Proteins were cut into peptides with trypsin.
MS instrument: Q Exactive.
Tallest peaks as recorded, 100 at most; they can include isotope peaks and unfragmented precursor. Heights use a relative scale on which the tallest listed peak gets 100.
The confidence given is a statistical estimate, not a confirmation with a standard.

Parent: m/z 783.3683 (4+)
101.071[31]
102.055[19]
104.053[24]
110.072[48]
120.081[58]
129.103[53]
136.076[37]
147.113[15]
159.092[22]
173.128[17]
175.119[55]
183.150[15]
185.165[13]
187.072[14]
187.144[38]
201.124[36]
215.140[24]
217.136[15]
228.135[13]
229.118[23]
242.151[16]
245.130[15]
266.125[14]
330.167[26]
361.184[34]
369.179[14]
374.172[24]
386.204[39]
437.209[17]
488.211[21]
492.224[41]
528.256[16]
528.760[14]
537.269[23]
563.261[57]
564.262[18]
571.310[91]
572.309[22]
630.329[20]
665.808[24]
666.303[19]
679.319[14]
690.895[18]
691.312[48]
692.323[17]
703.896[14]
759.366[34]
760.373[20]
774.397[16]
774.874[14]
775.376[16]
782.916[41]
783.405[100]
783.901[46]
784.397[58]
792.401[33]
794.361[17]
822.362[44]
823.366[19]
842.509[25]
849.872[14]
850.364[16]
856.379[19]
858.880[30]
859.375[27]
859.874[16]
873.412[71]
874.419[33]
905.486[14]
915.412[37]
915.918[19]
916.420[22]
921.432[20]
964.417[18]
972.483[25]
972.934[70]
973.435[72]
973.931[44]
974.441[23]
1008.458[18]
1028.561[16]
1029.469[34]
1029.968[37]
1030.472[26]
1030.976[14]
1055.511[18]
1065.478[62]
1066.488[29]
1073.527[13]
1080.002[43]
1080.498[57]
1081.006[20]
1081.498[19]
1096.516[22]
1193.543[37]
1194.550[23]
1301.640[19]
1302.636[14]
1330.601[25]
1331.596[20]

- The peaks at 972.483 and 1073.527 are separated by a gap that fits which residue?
  Spacing 101.044 -> threonine (T), residue mass 101.048.

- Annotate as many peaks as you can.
  101.071,immonium Q
102.055,immonium E
104.053,immonium M
110.072,immonium H
120.081,immonium F
173.128,int VT-CO
175.119,y1
187.072,int GE
187.144,int TL-CO
201.124,int VT
215.140,int TL
217.136,int PF-CO
229.118,int LD
245.130,int PF
266.125,int QH
330.167,int TLD
361.184,y3
369.179,b3-NH3
374.172,int EPF
386.204,b3
437.209,b7^2+
488.211,int PFEN
492.224,y4
528.256,b9-H2O^2+
528.760,b9-H2O^2+ isotope
537.269,b9^2+
563.261,y5
564.262,y5 isotope
630.329,b5
665.808,y12^2+
666.303,y12^2+ isotope
691.312,y6
759.366,b6
760.373,b6 isotope
794.361,y14^2+
822.362,y7
823.366,y7 isotope
849.872,y15-H2O^2+
850.364,y15-NH3^2+
856.379,b7-NH3
858.880,y15^2+
859.375,y15^2+ isotope
859.874,y15^2+ 2nd isotope
873.412,b7
874.419,b7 isotope
915.412,y16^2+
915.918,y16^2+ isotope
916.420,y16^2+ 2nd isotope
921.432,y8
964.417,y17-NH3^2+
972.483,b8
972.934,y17^2+
973.435,y17^2+ isotope
973.931,y17^2+ 2nd isotope
974.441,y17^2+ 3rd isotope
1008.458,y9
1029.469,y18^2+
1029.968,y18^2+ isotope
1030.472,y18^2+ 2nd isotope
1030.976,y18^2+ 3rd isotope
1055.511,b9-H2O
1065.478,y10
1066.488,y10 isotope
1073.527,b9
1080.002,y19^2+
1080.498,y19^2+ isotope
1081.006,y19^2+ 2nd isotope
1081.498,y19^2+ 3rd isotope
1096.516,b19-H2O^2+
1193.543,y11
1194.550,y11 isotope
1301.640,b11
1302.636,b11 isotope
1330.601,y12
1331.596,y12 isotope

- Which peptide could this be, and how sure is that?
  KQEPFENVTLDIEEQHQGSVMQAMGER (confidence 0.99)

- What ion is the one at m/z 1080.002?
  The peak at m/z 1080.002 is the ion y19^2+, which here means the last 19 residues (TLDIEEQHQGSVMQAMGER), charge 2+.